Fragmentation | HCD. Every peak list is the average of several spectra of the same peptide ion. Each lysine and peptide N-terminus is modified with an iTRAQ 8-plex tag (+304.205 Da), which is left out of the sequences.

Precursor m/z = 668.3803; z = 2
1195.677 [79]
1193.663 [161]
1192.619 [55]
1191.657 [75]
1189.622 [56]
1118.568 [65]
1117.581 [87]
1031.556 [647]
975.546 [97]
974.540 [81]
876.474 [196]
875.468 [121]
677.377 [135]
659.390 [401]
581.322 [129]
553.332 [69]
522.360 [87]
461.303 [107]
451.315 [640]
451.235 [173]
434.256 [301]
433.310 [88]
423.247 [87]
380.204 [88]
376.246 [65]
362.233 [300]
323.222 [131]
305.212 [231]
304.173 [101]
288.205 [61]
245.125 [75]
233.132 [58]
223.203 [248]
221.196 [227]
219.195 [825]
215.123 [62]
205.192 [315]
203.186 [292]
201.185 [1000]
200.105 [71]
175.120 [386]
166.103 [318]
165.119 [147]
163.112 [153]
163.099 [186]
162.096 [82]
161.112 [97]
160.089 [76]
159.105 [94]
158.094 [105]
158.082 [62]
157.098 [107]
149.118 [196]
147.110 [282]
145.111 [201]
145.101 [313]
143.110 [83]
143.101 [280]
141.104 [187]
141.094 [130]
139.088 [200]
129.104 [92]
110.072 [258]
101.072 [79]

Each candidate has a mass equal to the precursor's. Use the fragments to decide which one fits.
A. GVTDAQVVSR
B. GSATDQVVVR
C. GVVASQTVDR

Candidate A.

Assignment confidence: confident, 99%
Fragment matches: y1 175.12 | y6 659.39 | y8 875.47 | y9 974.54 | b1 362.23 | b2 461.30 | b4 677.38 | b6 876.47 | b7 975.55 | y1-17 158.09 | y2-17 245.13 | a2 433.31 | Q immonium 101.07 | tag ion 305.21